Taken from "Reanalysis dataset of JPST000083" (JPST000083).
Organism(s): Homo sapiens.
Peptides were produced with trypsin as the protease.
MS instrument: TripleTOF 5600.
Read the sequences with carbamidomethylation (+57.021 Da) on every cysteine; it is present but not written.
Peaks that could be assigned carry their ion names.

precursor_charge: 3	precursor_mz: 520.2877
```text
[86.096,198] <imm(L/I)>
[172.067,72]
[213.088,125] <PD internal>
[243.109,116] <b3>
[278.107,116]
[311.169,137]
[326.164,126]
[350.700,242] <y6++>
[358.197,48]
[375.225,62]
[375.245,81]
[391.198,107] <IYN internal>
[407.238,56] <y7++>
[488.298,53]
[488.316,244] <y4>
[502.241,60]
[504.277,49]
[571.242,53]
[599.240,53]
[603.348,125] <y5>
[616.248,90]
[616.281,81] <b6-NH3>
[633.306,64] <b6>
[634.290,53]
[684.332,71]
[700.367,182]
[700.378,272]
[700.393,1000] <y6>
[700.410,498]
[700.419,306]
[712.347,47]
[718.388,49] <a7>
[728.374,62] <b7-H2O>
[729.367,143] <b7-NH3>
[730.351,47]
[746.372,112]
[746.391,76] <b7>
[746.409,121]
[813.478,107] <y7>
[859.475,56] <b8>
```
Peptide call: GNAIYNLLPDIISR
Posterior probability: 90%
Close rivals: none
Modifications: none
Theoretical neutral mass: 1557.8515 Da
Error: -6.5 ppm
Explained intensity: 51%
Bonds covered: 6 of 13
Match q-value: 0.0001
Protein: Condensin complex subunit 1 (NCAPD2, Q15021)
Position in protein: 1160-1173